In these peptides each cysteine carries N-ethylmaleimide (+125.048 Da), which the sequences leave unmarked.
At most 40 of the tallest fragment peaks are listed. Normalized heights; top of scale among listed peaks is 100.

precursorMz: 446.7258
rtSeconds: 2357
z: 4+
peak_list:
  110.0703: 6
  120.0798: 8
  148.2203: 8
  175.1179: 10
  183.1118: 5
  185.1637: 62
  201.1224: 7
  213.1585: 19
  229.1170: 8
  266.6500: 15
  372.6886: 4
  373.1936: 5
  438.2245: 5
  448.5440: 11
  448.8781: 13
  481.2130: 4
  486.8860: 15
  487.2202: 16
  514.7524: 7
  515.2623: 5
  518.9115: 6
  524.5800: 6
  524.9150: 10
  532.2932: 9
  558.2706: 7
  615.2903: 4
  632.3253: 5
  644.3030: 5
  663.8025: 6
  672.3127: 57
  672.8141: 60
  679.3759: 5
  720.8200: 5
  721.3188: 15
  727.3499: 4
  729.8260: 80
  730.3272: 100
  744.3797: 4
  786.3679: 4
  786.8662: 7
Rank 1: IVIDGGNSHFPDSNRR
Confidence: confident, 99%
Modifications: none
Theoretical neutral mass: 1782.8761 Da
Cleavages seen: 9 of 15
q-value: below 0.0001
Cleavage: one end was not made by the enzyme
Residues whose order the peaks leave open: I1-V2, H9-F10, P11-D12, S13-R15
Peak assignments: 175.1179 y1, 532.2932 y4, 266.6500 y4++, 744.3797 y6, 372.6886 y6++, 514.7524 y8++, 558.2706 y9++, 615.2903 y10++, 672.3127 y12++, 448.5440 y12+++, 729.8260 y13++, 486.8860 y13+++, 786.3679 y14++, 524.5800 y14+++, 213.1585 b2, 515.2623 y4-NH3, 663.8025 y12-NH3++, 720.8200 y13-H2O++, 721.3188 y13-NH3++, 438.2245 b9-H2O++, 185.1637 a2, 201.1224 internal-ID-CO, 229.1170 internal-ID, 110.0703 immonium H, 120.0798 immonium F, 448.8781 y12+++ 13C, 487.2202 y13+++ 13C, 524.9150 y14+++ 13C, 672.8141 y12++ 13C, 730.3272 y13++ 13C, 786.8662 y14++ 13C

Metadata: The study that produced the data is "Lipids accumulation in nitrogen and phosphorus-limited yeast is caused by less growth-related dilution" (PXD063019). Organisms in this study: Yarrowia lipolytica and Rhodotorula toruloides. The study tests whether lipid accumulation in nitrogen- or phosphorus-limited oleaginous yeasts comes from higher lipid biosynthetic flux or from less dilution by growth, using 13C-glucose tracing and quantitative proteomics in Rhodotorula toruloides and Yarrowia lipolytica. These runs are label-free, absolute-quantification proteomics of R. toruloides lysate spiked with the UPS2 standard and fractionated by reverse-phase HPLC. Experimental condition: strain: IFO0880; material: cells; method: label-free data-dependent acquisition, Orbitrap Fusion Lumos. Proteins were subjected to digestion with trypsin. Fragmentation by HCD.